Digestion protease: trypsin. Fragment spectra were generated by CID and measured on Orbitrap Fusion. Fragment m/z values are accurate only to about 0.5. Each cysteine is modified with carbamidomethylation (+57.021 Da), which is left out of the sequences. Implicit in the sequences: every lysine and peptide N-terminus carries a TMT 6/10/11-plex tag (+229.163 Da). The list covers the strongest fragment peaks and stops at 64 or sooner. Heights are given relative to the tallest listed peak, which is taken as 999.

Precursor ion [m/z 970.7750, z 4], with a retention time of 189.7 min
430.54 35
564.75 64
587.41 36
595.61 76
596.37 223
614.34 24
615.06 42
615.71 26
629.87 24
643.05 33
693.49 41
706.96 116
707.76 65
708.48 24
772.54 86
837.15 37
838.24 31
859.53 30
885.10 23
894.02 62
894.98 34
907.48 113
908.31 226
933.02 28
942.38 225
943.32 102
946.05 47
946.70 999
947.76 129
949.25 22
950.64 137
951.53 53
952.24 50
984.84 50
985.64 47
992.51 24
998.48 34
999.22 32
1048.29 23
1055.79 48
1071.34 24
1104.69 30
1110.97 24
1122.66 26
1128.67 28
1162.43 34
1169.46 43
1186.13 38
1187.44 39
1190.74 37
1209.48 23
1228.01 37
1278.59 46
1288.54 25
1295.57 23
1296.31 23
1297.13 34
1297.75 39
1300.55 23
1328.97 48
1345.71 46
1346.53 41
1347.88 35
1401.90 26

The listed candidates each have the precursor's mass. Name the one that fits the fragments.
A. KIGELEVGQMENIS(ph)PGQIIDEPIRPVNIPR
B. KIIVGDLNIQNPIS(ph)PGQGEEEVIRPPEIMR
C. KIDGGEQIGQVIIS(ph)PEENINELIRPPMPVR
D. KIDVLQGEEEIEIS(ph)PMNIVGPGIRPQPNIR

Choice A, KIGELEVGQMENIS(ph)PGQIIDEPIRPVNIPR. b and y ions matched in the spectrum: 22 for A, 5 for B, 5 for C and 4 for D.

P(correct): 98%
Interpreted peaks: 587.41 b1 | 706.96 b9²⁺ | 772.54 b10²⁺ | 907.48 y16²⁺ | 942.38 y17-H3PO4²⁺ | 946.70 prec-H3PO4⁴⁺ | 950.64 b13²⁺ | 1104.69 y19²⁺ | 1128.67 b6 | 1190.74 y10 | 1345.71 b20²⁺